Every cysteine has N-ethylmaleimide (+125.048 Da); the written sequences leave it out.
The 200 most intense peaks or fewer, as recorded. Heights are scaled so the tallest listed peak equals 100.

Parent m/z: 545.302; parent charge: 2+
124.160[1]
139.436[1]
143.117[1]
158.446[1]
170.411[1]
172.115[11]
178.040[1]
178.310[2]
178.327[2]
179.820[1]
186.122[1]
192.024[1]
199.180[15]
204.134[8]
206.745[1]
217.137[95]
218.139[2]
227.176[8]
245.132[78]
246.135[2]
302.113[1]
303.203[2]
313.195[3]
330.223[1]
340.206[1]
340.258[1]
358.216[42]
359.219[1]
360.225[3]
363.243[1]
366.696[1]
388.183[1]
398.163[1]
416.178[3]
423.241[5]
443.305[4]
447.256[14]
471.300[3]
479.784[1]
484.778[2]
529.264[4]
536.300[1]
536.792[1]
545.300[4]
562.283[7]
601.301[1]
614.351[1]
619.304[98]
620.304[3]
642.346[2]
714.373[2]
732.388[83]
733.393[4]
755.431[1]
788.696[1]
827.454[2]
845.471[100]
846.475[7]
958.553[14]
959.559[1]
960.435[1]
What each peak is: 186.122 y2-H2O; 199.180 internal-LL-CO; 204.134 y2; 217.137 a2; 218.139 a2 M+1; 227.176 internal-LL; 245.132 b2; 246.135 b2 M+1; 303.203 y3; 330.223 a3; 340.206 b3-H2O; 340.258 internal-LLI; 358.216 b3; 359.219 b3 M+1; 360.225 y4; 366.696 y8++; 423.241 y9++; 443.305 a4; 447.256 y5; 471.300 b4; 479.784 y10++; 536.300 precursor-H2O++; 536.792 precursor-NH3++; 545.300 precursor++; 562.283 y6; 619.304 y7; 620.304 y7 M+1; 714.373 y8-H2O; 732.388 y8; 733.393 y8 M+1; 845.471 y9; 846.475 y9 M+1; 958.553 y10; 959.559 y10 M+1
Candidates, best first:
#1 MLLIGDSGVGK	firm, 99%
Modifications: none; Formula: C47H84N12O15S; Calculated mass: 1088.5900 Da; Backbone bonds with an ion: 9 of 10; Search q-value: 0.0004; Neutral mass: 1088.589 Da; Stretches of unproven order: G10-K11

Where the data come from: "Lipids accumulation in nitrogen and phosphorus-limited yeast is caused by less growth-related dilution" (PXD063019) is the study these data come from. Species in the dataset: Yarrowia lipolytica and Rhodotorula toruloides. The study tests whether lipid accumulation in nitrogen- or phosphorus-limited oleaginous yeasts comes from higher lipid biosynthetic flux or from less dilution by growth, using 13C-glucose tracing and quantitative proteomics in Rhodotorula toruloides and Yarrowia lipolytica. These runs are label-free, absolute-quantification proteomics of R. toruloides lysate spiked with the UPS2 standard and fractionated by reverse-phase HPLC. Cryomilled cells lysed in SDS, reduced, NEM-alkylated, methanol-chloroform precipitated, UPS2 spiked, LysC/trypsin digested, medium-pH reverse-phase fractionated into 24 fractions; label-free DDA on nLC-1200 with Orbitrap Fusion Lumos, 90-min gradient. Experimental condition: strain: IFO0880; material: cells; method: label-free data-dependent acquisition, Orbitrap Fusion Lumos. Protease for the digest: trypsin. Peptide fragmentation: HCD.